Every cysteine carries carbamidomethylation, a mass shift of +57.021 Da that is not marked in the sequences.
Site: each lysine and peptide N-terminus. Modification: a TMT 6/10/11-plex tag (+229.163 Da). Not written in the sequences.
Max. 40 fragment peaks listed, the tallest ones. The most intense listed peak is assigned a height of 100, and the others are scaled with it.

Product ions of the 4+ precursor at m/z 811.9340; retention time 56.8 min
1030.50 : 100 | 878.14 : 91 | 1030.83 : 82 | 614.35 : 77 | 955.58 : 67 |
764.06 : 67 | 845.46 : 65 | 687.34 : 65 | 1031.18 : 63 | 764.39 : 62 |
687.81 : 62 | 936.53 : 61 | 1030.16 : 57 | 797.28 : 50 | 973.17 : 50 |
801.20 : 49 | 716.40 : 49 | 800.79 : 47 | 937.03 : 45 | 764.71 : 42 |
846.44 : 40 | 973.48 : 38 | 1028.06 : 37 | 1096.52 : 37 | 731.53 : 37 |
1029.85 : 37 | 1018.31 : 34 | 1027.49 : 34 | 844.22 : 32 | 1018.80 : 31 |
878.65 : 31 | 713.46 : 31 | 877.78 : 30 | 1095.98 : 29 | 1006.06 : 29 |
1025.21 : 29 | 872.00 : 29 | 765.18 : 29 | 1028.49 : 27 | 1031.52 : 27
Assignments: 614.35 b4, 955.58 b7, 845.46 y7, 936.53 b13^2, 716.40 y6, 846.44 y7 13C, 1096.52 y16^2, 1027.49 y15^2, 713.46 b5, 877.78 y20^3, 872.00 b12^2
Proposed peptide: VLGDVIEVHGKHEERQDEHGFISR - 90%
Molecular formula: C136[13C]8H228N40[15N]2O43 | Cleavages seen: 9 of 23 | Residues whose order the peaks leave open: V1-D4, I6-E7, G10-H12, E14-D17, H19-R24

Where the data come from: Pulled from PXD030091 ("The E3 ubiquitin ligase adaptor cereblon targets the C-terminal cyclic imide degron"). Species listed for the study: Homo sapiens and Bos taurus. The study maps C-terminal cyclic imide post-translational modifications in proteins and tests whether the E3 ligase adaptor cereblon recognises them as degrons. Proteomes of tissues (red blood cells, bovine lens) and human cell lines were profiled by TMT-labelled quantitative proteomics to see how cereblon regulates these modifications globally. Conditions of this sample: material: eye lens; extract: tryptic peptides, high-pH reversed-phase fraction; fraction: 4. For digestion, trypsin was used. MS2 spectra: CID, acquired on Orbitrap Fusion Lumos. Expect fragment mass errors of up to 0.5 m/z.